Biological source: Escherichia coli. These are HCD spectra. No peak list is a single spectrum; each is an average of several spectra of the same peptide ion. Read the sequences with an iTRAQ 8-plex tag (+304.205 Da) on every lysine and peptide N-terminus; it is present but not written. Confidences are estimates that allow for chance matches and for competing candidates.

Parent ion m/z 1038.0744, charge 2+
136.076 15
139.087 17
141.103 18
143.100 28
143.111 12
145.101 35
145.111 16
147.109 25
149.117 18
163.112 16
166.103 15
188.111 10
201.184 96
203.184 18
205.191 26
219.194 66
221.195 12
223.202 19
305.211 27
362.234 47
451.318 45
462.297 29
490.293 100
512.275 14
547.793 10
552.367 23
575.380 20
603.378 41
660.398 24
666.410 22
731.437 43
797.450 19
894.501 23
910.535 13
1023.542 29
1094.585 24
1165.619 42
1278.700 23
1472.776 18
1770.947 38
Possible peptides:
  GQIGAYEAALMNTK (0.99)
Monoisotopic mass: 2074.1342 Da | Explained intensity: 55% | Backbone bonds with an ion: 13 of 13 | From protein: Hydrogenase-1 large chain (hyaB, P0ACD8) | Location: 543-556 | Protein's organism: Escherichia coli | Residues whose order the peaks leave open: none
Labelled peaks:
  136.076 Y immonium
  305.211 whole tag
  362.234 b1
  451.318 y1
  462.297 a2
  490.293 b2
  552.367 y2
  575.380 a3
  603.378 b3
  660.398 b4
  666.410 y3
  731.437 b5
  797.450 y4
  894.501 b6
  910.535 y5
  1023.542 b7
  1094.585 b8
  1165.619 b9
  1278.700 b10
  1472.776 y11